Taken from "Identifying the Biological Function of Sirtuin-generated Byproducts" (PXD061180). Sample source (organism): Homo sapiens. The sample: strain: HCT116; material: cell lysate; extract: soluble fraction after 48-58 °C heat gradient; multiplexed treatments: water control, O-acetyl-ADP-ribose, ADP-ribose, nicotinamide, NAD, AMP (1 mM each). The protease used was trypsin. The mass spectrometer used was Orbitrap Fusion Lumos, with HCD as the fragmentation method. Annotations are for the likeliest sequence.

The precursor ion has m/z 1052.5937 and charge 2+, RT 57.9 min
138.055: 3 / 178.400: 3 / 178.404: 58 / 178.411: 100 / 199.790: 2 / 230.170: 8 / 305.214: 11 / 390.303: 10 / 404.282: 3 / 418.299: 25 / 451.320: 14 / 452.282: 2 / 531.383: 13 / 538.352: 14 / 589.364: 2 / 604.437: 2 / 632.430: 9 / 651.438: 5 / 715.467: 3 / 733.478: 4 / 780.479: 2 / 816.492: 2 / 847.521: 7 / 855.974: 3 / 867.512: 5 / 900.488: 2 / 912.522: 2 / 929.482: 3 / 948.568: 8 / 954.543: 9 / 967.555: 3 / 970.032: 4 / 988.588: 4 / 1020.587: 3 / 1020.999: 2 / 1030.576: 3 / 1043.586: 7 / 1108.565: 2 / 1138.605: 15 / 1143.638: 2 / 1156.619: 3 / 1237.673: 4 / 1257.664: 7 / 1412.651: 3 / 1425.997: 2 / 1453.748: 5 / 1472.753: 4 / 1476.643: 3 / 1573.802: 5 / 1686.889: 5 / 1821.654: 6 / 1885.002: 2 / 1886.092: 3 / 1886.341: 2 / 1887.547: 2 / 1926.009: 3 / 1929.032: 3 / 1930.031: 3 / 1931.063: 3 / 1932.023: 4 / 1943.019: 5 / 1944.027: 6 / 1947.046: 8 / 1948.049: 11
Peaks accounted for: 451.32 y1, 538.35 y2, 651.44 y3, 780.48 y4, 867.51 y5, 954.54 y6, 1156.62 y7, 1257.66 y8, 1472.75 y10, 1573.80 y11, 1686.89 y12, 418.30 b1, 531.38 b2, 632.43 b3, 733.48 b4, 847.52 b5, 948.57 b6, 1237.67 b8, 1453.75 b10, 1138.61 y7-H2O, 715.47 b4-H2O, 390.30 a1, 604.44 a3, 1043.59 parent-H2O²⁺, 305.21 intact tag
Possible peptides:
1) (+304.21)-ILTTNTW(+15.99)SSELSK(+304.21) - 0.90
Modifications: a TMTpro tag on the N-terminus, oxidation on W7 and a TMTpro tag on K13
Formula: C81[13C]14H156N18[15N]4O30
Calculated monoisotopic mass: 2103.1709 Da
Precursor error: +0.9 ppm
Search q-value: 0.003
Measured neutral mass: 2103.173 Da
Order not shown by the fragments: none